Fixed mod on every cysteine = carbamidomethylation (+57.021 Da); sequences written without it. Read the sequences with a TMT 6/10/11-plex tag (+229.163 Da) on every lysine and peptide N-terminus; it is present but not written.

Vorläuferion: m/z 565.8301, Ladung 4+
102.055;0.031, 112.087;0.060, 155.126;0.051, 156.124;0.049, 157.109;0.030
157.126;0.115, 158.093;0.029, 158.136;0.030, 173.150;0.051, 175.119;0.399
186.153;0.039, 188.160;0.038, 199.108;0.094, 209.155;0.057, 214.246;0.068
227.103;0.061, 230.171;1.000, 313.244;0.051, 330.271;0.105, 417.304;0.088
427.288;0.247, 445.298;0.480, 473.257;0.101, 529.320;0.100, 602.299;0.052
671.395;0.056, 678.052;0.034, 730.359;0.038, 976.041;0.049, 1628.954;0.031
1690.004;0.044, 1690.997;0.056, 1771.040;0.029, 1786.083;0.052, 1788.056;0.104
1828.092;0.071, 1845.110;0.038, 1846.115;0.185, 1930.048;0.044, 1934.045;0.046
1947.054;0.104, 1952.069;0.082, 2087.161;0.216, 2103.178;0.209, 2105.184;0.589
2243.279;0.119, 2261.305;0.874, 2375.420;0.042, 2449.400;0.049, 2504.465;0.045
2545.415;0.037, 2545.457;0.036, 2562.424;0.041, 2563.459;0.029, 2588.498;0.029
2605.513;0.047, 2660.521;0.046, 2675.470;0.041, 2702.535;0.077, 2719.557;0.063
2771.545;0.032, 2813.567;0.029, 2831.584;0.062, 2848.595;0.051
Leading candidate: QDEQLQKTKANNR
Posterior probability: 0.90
Alternative assignments: none in contention
Monoisotopic mass: 2259.2904 Da
Error: +0.4 ppm
Share of listed intensity explained: 26%
Bonds covered: 4 of 12
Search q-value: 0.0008
Observed mass: 2259.291 Da
Order not shown by the fragments: Q1-D2, L5-N12
Annotation:
ion	m/z
y1 +R	175.12
y11	1788.06
b2 +QD	473.26
b3 +E	602.30
b4 +Q	730.36
y1-H2O	157.11
y1-NH3	158.09
y11-NH3	1771.04
immonium E	102.06
immonium R-NH3	112.09
whole tag	230.17

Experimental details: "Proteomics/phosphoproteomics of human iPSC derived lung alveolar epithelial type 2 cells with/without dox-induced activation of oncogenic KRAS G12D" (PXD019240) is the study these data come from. The sample was obtained from Homo sapiens. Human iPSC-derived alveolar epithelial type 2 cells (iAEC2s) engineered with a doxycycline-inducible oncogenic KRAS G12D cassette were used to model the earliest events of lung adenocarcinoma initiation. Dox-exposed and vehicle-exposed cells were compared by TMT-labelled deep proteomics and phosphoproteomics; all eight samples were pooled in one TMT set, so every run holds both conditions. Experimental condition: strain: iPSC line with NKX2-1 GFP and SFTPC tdTomato reporters; material: iPSC-derived alveolar epithelial type 2 cells; genotype: doxycycline-inducible KRAS G12D in AAVS1; extract: whole proteome; tmt mix: doxycycline vs vehicle. The proteins were cleaved with trypsin. Instrument of acquisition: Q Exactive HF-X. The software merged each recognised isotope cluster into one peak at charge 1.